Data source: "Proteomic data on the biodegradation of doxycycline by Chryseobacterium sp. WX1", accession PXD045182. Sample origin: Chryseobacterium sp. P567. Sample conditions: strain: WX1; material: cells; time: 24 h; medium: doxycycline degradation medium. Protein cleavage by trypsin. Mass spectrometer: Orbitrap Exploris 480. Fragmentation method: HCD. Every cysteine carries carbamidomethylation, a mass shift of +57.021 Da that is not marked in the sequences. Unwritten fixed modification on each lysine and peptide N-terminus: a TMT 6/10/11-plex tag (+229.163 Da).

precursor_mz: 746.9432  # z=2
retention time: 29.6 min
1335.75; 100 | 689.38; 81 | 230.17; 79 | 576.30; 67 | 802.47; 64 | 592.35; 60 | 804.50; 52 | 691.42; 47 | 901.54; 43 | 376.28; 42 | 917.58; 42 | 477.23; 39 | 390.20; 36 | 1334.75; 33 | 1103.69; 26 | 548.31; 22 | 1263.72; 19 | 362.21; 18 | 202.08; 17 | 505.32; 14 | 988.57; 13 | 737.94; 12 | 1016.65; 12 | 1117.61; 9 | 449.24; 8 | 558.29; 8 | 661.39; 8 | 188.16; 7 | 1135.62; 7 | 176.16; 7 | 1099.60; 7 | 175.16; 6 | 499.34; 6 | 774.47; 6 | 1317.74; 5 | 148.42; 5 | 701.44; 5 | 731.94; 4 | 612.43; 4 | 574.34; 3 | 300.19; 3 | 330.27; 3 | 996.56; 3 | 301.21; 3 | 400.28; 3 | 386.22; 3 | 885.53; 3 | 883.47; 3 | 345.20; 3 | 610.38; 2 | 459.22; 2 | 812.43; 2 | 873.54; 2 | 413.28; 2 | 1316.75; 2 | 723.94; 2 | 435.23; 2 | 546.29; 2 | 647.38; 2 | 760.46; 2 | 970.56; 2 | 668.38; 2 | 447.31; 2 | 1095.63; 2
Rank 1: CSVIIVSEK
P(correct): 99%
Elemental formula: C60[13C]8H119N13[15N]2O19S
Precursor mass error: -1.2 ppm
Explained intensity: 75%
Measured neutral mass: 1491.872 Da
Peak assignments:
1335.75; 100 [none] | 689.38; 81 [b4] | 230.17; 79 [intact tag] | 576.30; 67 [b3] | 802.47; 64 [b5] | 592.35; 60 [y3] | 804.50; 52 [y5] | 691.42; 47 [y4] | 901.54; 43 [b6] | 376.28; 42 [y1] | 917.58; 42 [y6] | 477.23; 39 [b2] | 390.20; 36 [b1] | 1334.75; 33 [none] | 1103.69; 26 [y8] | 548.31; 22 [a3] | 1263.72; 19 [none] | 362.21; 18 [a1] | 202.08; 17 [none] | 505.32; 14 [y2] | 988.57; 13 [b7] | 737.94; 12 [precursor-H2O^2+] | 1016.65; 12 [y7] | 1117.61; 9 [b8] | 449.24; 8 [a2] | 558.29; 8 [b3-H2O] | 661.39; 8 [a4] | 188.16; 7 [none] | 1135.62; 7 [none] | 176.16; 7 [none] | 1099.60; 7 [b8-H2O] | 175.16; 6 [none] | 499.34; 6 [none] | 774.47; 6 [a5] | 1317.74; 5 [none] | 148.42; 5 [none] | 701.44; 5 [none] | 731.94; 4 [none] | 612.43; 4 [none] | 574.34; 3 [y3-H2O] | 300.19; 3 [internal SVI] | 330.27; 3 [none] | 996.56; 3 [none] | 301.21; 3 [none] | 400.28; 3 [none] | 386.22; 3 [none] | 885.53; 3 [none] | 883.47; 3 [none] | 345.20; 3 [none] | 610.38; 2 [none] | 459.22; 2 [b2-H2O] | 812.43; 2 [none] | 873.54; 2 [a6] | 413.28; 2 [internal SVII] | 1316.75; 2 [none] | 723.94; 2 [none] | 435.23; 2 [none] | 546.29; 2 [none] | 647.38; 2 [none] | 760.46; 2 [none] | 970.56; 2 [b7-H2O] | 668.38; 2 [none] | 447.31; 2 [none] | 1095.63; 2 [none]